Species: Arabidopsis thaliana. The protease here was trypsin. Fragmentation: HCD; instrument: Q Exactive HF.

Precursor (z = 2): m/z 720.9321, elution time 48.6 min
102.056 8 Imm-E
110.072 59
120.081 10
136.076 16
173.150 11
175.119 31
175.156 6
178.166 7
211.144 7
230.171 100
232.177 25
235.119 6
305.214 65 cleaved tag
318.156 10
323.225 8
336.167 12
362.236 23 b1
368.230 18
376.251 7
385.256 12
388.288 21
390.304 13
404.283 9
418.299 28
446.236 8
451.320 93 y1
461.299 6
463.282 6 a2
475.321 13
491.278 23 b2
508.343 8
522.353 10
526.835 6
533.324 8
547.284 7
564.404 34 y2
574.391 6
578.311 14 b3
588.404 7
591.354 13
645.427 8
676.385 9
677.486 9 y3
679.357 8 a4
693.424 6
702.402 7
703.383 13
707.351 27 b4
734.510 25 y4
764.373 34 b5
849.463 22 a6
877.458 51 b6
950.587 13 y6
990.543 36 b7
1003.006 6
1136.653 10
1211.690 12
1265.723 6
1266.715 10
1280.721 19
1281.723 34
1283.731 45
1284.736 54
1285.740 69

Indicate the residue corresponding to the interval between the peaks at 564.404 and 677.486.
The match is leucine or isoleucine (L/I): gap 113.082, residue mass 113.084.

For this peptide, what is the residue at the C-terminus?
Lysine, i.e. K.

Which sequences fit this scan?
[TMTpro]-GESEGLLK[TMTpro]
Est. probability: 0.99

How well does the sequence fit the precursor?
m/z calculated: 720.9313. Resulting error: +1.1 ppm.